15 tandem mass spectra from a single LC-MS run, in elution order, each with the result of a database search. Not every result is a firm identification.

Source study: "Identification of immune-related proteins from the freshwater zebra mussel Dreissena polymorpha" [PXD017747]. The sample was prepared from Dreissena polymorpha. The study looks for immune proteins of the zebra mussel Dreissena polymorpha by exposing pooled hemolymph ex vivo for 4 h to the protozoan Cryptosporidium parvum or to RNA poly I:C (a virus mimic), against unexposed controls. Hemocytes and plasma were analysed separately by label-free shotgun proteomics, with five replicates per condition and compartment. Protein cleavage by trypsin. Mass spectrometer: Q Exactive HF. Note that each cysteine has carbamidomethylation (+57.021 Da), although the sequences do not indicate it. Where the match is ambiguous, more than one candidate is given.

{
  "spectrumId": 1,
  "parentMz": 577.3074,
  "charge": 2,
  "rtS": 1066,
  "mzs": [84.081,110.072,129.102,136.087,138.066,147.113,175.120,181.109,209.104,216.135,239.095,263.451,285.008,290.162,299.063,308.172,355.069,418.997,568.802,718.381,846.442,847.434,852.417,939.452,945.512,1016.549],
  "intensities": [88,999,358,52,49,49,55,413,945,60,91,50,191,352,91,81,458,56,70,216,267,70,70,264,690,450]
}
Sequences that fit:
1. HAVQTSANLGR (confidence 0.95)
Ions assigned:
175.120,y1 +R
718.381,y7
846.442,y8 +Q
945.512,y9 +V
1016.549,y10 +A
209.104,b2 +HA
308.172,b3 +V
290.162,b3-18
181.109,a2
110.072,immonium H

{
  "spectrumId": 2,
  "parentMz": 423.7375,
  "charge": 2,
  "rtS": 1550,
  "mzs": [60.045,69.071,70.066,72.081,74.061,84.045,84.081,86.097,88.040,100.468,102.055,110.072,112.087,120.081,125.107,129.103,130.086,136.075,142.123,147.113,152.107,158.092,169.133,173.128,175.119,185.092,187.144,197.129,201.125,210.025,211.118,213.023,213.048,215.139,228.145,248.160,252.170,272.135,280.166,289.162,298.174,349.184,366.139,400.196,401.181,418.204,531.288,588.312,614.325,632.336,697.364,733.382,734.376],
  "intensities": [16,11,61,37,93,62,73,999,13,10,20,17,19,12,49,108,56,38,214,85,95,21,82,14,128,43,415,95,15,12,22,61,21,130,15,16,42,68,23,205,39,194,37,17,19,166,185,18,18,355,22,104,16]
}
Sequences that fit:
1. LTTLENR (confidence 0.98)
Ions assigned:
175.119,y1 +R
289.162,y2 +N
418.204,y3 +E
531.288,y4 +L
632.336,y5 +T
733.382,y6 +T
215.139,b2 +LT
158.092,y1-17
272.135,y2-17
400.196,y3-18
401.181,y3-17
614.325,y5-18
197.129,b2-18
298.174,b3-18
187.144,a2
74.061,immonium T
84.045,immonium E-18
86.097,immonium L/I
102.055,immonium E
112.087,immonium R-17

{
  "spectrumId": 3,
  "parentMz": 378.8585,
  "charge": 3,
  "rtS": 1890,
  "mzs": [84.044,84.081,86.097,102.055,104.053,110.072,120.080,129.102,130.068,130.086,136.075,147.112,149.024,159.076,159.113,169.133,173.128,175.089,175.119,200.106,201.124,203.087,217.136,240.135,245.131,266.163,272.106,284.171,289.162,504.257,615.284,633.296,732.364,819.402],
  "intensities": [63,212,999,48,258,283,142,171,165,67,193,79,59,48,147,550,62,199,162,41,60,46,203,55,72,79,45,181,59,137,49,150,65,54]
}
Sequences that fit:
1. LMASVEGYHK (confidence 0.99)
Ions assigned:
147.112,y1 +K
284.171,y2 +H
504.257,y4 +GY
633.296,y5 +E
732.364,y6 +V
819.402,y7 +S
245.131,b2 +LM
129.102,y1-18
130.086,y1-17
266.163,y2-18
615.284,y5-18
217.136,a2
159.076,internal-AS
84.044,immonium E-18
84.081,immonium K-17
86.097,immonium L/I
102.055,immonium E
104.053,immonium M
110.072,immonium H
136.075,immonium Y

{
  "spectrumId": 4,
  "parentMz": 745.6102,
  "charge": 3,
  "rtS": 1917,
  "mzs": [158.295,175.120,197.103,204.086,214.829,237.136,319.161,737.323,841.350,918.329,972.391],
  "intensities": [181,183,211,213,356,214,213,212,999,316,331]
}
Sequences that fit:
1. GRPCCDDGCGQMSCFQGDK (confidence 0.60)
Ions assigned:
319.161,y3 +GDK
841.350,y7
972.391,y8 +M
918.329,b8
197.103,b2-17

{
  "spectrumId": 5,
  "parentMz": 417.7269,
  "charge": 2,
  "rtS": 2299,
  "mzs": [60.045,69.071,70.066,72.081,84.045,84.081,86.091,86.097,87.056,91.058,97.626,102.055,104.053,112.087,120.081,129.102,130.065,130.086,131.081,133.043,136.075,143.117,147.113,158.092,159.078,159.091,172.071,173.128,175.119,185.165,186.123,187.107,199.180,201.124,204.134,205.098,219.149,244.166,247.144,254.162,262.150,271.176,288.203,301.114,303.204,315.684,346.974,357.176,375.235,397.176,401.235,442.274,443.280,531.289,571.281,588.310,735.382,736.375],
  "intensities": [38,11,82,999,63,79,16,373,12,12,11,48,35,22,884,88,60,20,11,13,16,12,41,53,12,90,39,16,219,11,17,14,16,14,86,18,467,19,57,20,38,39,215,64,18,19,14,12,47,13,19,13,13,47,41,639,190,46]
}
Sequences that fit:
1. VFGNELR (confidence 0.85)
Ions assigned:
175.119,y1 +R
288.203,y2 +L
531.289,y4 +NE
588.310,y5 +G
735.382,y6 +F
247.144,b2 +VF
158.092,y1-17
271.176,y2-17
571.281,y5-17
219.149,a2
172.071,internal-GN
205.098,internal-FG
301.114,internal-GNE
357.176,internal-NEL
72.081,immonium V
84.045,immonium E-18
86.097,immonium L/I
87.056,immonium N
102.055,immonium E
112.087,immonium R-17
120.081,immonium F

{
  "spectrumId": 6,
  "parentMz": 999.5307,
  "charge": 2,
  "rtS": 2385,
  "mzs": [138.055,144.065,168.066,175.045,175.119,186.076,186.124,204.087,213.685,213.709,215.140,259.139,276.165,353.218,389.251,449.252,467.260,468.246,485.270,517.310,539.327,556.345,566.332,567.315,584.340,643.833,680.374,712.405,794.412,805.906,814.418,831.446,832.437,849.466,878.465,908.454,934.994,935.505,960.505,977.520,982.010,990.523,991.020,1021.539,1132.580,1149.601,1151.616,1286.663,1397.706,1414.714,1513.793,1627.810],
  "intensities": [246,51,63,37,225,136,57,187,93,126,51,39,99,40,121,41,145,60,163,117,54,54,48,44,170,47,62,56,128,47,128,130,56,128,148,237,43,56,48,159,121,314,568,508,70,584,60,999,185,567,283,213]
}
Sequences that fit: no reliable match

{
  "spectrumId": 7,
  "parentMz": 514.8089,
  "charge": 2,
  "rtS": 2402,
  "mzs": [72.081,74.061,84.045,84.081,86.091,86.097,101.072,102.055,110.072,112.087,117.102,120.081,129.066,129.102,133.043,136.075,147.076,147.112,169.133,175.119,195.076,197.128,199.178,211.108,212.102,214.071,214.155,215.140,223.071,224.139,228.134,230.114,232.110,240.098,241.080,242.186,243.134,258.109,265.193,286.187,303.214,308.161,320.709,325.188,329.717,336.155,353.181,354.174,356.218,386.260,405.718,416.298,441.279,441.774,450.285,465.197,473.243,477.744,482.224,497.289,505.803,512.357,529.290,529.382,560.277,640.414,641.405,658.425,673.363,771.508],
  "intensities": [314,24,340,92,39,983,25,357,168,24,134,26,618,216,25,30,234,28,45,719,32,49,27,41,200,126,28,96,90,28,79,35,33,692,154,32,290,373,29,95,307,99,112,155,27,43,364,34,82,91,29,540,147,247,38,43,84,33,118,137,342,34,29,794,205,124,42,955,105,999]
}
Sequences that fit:
1. EQLELLKR (confidence 0.98)
Ions assigned:
175.119,y1 +R
303.214,y2 +K
416.298,y3 +L
529.382,y4 +L
265.193,y4^2+
658.425,y5 +E
329.717,y5^2+
771.508,y6 +L
386.260,y6^2+
450.285,y7^2+ +Q
258.109,b2 +EQ
286.187,y2-17
512.357,y4-17
640.414,y5-18
320.709,y5-18^2+
441.279,y7-18^2+
441.774,y7-17^2+
240.098,b2-18
241.080,b2-17
353.181,b3-18
482.224,b4-18
102.055,a1
230.114,a2
505.803,precursor-18^2+
215.140,internal-LE-28
242.186,internal-LK
243.134,internal-LE
356.218,internal-LEL
84.045,immonium E-18
84.081,immonium K-17
86.097,immonium L/I
101.072,immonium Q
112.087,immonium R-17

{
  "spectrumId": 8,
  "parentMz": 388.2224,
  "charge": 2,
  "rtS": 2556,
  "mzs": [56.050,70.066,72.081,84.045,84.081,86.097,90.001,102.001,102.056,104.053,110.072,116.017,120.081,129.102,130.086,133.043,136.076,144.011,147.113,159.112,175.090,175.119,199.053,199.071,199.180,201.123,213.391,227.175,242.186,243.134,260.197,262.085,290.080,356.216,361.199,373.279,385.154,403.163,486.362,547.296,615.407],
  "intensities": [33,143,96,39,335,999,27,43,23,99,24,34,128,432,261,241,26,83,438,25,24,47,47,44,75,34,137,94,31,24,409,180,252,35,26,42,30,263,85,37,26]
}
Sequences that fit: no peptide assigned

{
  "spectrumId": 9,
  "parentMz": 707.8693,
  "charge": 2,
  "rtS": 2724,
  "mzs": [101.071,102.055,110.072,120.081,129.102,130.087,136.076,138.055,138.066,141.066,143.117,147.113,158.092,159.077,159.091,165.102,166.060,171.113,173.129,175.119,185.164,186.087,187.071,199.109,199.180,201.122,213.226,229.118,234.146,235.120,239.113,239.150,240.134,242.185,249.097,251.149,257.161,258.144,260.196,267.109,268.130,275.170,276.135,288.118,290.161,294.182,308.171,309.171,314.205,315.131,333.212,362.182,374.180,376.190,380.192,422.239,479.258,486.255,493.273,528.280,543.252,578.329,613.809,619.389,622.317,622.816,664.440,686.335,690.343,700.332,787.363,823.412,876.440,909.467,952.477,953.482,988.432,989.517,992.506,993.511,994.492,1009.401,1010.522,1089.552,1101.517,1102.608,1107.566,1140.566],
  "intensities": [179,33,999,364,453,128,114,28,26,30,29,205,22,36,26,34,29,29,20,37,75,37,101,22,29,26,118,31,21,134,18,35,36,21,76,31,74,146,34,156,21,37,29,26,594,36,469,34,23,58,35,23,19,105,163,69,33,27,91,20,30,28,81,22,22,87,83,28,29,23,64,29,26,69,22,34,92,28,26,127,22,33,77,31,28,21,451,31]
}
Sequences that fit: no peptide assigned

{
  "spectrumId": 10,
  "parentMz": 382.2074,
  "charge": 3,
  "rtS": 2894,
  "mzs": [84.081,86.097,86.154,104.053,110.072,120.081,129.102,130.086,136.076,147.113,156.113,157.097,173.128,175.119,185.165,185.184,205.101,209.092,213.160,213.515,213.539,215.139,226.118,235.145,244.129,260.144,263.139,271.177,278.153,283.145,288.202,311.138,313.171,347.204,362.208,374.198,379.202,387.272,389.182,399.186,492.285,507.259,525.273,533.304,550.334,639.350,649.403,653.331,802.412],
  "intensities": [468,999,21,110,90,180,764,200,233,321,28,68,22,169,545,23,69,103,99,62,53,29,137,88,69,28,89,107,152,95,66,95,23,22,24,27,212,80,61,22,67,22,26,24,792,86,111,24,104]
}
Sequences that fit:
1. VDKYFLTMK (confidence 0.98)
Ions assigned:
147.113,y1 +K
278.153,y2 +M
379.202,y3 +T
492.285,y4 +L
639.350,y5 +F
802.412,y6 +Y
653.331,b5
129.102,y1-18
130.086,y1-17
260.144,y2-18
362.208,internal-FLT
525.273,internal-YFLT
84.081,immonium K-17
86.097,immonium L/I
104.053,immonium M
120.081,immonium F
136.076,immonium Y

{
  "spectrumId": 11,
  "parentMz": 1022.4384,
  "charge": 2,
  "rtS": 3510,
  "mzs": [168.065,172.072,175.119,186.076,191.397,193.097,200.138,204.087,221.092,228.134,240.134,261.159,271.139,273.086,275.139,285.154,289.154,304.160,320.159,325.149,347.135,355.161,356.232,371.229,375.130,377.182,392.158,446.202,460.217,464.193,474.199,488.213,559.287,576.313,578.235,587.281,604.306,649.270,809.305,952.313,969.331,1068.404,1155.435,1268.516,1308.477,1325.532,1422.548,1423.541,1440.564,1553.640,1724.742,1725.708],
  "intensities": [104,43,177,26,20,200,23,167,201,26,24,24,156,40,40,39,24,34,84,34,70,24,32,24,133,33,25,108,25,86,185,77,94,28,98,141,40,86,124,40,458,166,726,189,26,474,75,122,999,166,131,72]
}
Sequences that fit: not identified

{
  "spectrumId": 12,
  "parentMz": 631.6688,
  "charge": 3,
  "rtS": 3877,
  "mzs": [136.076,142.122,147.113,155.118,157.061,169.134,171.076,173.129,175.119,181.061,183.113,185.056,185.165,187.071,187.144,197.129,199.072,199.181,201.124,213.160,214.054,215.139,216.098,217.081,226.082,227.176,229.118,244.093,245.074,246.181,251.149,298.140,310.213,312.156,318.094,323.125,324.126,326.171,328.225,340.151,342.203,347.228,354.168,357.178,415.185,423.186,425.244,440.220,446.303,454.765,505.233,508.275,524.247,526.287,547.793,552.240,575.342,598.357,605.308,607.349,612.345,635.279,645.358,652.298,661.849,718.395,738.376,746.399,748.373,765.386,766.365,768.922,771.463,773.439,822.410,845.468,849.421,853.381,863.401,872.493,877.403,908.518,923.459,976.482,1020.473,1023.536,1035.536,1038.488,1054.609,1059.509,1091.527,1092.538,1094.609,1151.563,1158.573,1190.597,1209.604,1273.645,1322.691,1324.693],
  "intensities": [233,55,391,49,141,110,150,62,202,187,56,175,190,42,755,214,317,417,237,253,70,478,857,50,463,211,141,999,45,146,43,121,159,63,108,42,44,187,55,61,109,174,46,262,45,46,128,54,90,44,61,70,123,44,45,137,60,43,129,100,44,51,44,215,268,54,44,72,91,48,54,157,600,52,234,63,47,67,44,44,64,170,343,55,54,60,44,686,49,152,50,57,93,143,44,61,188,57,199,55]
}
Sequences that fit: unidentified

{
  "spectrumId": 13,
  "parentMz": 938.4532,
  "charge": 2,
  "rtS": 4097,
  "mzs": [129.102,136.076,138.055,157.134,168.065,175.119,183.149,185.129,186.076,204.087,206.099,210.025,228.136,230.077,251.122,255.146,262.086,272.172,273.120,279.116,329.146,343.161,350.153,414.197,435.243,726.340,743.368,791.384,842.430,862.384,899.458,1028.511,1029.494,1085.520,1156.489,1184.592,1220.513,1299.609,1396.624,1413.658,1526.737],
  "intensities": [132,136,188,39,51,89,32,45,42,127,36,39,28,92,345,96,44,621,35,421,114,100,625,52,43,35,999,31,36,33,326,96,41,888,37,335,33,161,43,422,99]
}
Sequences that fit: no reliable match

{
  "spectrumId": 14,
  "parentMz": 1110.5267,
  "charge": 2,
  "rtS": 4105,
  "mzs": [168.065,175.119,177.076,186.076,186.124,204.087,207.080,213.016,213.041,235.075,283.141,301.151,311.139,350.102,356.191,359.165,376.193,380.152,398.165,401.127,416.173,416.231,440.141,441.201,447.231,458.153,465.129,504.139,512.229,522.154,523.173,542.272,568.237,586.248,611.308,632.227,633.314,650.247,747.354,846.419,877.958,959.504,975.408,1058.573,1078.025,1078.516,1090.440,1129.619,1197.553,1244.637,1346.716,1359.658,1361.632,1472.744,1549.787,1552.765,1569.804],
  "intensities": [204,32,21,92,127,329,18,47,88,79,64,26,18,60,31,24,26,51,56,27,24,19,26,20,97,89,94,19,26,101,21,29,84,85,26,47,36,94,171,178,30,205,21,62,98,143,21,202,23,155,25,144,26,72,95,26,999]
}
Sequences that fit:
1. M[+15.9949]SVLWRGLMHM[+15.9949]AERDAER (confidence 0.30)
2. M[+15.9949]SVLWRGLM[+15.9949]HMAERDAER (confidence 0.25)
Ions assigned, taking the likeliest candidate:
175.119,y1 +R
235.075,b2 +M[+15.9949]S
447.231,b4 +VL
633.314,b5 +W
846.419,b7 +RG
959.504,b8 +L
207.080,a2

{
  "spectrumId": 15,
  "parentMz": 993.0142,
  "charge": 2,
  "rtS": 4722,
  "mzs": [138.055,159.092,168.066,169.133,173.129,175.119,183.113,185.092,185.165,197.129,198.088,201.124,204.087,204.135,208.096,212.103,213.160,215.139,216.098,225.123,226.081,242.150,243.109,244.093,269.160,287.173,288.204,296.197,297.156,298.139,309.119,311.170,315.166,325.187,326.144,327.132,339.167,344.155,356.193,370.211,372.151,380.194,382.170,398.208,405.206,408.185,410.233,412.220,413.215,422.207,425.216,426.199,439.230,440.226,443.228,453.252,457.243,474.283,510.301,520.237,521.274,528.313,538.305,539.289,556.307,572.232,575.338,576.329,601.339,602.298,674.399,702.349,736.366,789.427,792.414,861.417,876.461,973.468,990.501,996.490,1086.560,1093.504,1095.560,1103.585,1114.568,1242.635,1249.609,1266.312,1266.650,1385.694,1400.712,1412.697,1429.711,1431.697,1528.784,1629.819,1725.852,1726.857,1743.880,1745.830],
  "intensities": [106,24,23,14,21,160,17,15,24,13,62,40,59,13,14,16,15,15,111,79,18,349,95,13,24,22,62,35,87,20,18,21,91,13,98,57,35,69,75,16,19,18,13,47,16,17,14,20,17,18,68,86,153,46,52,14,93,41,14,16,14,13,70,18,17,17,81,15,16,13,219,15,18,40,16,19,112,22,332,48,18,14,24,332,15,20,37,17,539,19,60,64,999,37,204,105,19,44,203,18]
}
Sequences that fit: unassigned